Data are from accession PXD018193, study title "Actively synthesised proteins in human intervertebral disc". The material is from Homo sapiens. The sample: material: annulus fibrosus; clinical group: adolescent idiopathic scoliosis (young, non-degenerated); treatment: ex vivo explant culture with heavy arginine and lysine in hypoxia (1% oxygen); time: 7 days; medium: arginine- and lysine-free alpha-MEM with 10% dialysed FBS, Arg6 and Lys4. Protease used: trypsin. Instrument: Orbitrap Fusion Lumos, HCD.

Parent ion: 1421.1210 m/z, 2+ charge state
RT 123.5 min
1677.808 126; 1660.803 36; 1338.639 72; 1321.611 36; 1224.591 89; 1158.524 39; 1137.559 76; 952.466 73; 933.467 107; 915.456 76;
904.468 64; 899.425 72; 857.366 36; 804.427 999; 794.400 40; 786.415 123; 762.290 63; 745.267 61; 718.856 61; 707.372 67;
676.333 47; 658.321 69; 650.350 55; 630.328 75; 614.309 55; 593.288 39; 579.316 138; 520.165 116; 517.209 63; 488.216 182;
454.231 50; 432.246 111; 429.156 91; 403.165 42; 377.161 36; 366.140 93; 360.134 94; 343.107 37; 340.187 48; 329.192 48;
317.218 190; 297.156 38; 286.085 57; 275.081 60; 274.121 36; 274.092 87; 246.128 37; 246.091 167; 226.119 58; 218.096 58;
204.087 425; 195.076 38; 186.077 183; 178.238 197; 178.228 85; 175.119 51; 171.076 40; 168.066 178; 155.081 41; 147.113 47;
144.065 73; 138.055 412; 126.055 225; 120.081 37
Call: unidentified
Precursor neutral mass: 2840.227 Da